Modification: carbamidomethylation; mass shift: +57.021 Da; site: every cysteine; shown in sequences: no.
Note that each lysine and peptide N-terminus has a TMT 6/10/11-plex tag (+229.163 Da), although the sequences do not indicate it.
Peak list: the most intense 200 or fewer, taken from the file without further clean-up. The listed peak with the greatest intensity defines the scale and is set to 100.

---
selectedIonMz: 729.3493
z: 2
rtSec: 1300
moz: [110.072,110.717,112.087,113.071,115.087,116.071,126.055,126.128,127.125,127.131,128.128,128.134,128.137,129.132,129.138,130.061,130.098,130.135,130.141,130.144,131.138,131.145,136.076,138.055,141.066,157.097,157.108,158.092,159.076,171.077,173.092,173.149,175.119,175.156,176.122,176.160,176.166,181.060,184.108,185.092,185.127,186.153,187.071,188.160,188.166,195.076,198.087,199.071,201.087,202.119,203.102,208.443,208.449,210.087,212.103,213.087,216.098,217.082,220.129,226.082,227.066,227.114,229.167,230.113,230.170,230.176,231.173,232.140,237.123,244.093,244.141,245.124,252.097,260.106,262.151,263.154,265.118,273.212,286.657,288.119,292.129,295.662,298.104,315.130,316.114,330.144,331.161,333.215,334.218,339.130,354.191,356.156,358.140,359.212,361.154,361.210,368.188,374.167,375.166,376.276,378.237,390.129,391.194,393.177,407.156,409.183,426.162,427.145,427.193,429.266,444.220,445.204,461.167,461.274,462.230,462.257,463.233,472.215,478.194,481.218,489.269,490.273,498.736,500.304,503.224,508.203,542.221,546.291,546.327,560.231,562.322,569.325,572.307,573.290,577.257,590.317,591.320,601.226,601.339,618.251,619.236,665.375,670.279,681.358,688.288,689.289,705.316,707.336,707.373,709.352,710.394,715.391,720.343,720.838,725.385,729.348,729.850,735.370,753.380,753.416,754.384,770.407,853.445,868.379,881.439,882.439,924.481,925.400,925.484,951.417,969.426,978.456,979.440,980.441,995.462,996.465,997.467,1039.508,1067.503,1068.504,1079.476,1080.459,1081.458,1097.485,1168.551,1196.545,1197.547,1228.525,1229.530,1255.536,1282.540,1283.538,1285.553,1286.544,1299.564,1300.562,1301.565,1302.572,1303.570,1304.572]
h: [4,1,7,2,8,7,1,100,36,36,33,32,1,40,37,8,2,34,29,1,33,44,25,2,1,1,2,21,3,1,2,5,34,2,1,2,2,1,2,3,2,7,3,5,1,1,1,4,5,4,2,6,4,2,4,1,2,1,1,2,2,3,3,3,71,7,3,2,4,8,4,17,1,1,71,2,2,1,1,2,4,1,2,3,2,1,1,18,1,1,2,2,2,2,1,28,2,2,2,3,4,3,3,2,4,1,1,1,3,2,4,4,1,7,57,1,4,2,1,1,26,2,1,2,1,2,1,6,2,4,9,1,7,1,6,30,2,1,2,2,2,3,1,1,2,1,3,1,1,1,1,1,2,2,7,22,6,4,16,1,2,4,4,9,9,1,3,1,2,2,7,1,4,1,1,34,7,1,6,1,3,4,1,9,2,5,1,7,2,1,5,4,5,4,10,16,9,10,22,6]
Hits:
- MQTYQDAESR (confidence 0.99)
Precursor mass error: +1.4 ppm | Matched intensity: 80% | Bonds covered: 9 of 9 | Protein: 5'-nucleotidase domain-containing protein 2 (NT5DC2, Q9H857) | Protein positions: 411-420 | Observed mass: 1456.684 Da | Stretches of unproven order: none
Fragment annotation:
m/z 175.12: y1
m/z 262.15: y2
m/z 391.19: y3
m/z 462.23: y4
m/z 577.26: y5
m/z 705.32: y6
m/z 868.38: y7
m/z 969.43: y8
m/z 1097.49: y9
m/z 361.21: b1
m/z 489.27: b2
m/z 590.32: b3
m/z 753.38: b4
m/z 881.44: b5
m/z 996.47: b6
m/z 1067.50: b7
m/z 1196.55: b8
m/z 157.11: y1-H2O
m/z 158.09: y1-NH3
m/z 244.14: y2-H2O
m/z 245.12: y2-NH3
m/z 374.17: y3-NH3
m/z 444.22: y4-H2O
m/z 445.20: y4-NH3
m/z 560.23: y5-NH3
m/z 688.29: y6-NH3
m/z 951.42: y8-H2O
m/z 1079.48: y9-H2O
m/z 1080.46: y9-NH3
m/z 572.31: b3-H2O
m/z 573.29: b3-NH3
m/z 735.37: b4-H2O
m/z 978.46: b6-H2O
m/z 979.44: b6-NH3
m/z 333.22: a1
m/z 461.27: a2
m/z 562.32: a3
m/z 725.39: a4
m/z 853.45: a5
m/z 1039.51: a7
m/z 1168.55: a8
m/z 720.34: parent-H2O 2+
m/z 729.35: parent 2+
m/z 159.08: internal-DA-CO
m/z 173.09: internal-AE-CO
m/z 187.07: internal-DA
m/z 199.07: internal-ES-H2O
m/z 201.09: internal-AE
m/z 202.12: internal-QT-CO
m/z 212.10: internal-QT-H2O
m/z 216.10: internal-QD-CO
m/z 217.08: internal-ES
m/z 230.11: internal-QT
m/z 237.12: internal-TY-CO
m/z 244.09: internal-QD
m/z 265.12: internal-TY
m/z 288.12: internal-AES
m/z 292.13: internal-YQ
m/z 298.10: internal-DAE-H2O
m/z 315.13: internal-QDA
m/z 316.11: internal-DAE
m/z 375.17: internal-QTY-H2O
m/z 393.18: internal-QTY
m/z 407.16: internal-YQD
m/z 478.19: internal-YQDA
m/z 508.20: internal-TYQD
m/z 112.09: immonium R-NH3
m/z 136.08: immonium Y
m/z 230.17: intact tag
m/z 126.13: reporter
m/z 127.13: reporter
m/z 127.13: reporter
m/z 128.13: reporter
m/z 128.13: reporter
m/z 128.14: reporter
m/z 129.13: reporter
m/z 129.14: reporter
m/z 130.14: reporter
m/z 130.14: reporter
m/z 130.14: reporter
m/z 131.14: reporter
m/z 131.15: reporter
m/z 176.12: y1 M+1
m/z 231.17: intact tag M+1
m/z 263.15: y2 M+1
m/z 334.22: a1 M+1
m/z 463.23: y4 M+1
m/z 490.27: b2 M+1
m/z 591.32: b3 M+1
m/z 689.29: y6-NH3 M+1
m/z 720.84: parent-H2O 2+ M+1
m/z 729.85: parent 2+ M+1
m/z 754.38: b4 M+1
m/z 882.44: b5 M+1
m/z 980.44: b6-NH3 M+1
m/z 997.47: b6 M+1
m/z 1068.50: b7 M+1
m/z 1081.46: y9-NH3 M+1
m/z 1197.55: b8 M+1

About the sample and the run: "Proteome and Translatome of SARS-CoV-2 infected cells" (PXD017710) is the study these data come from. Taxon: Homo sapiens. Conditions of this sample: run type: fraction series; material: cells; fraction: 2. Protein digestion was performed with trypsin. Instrument: Q Exactive HF (fragmentation by HCD).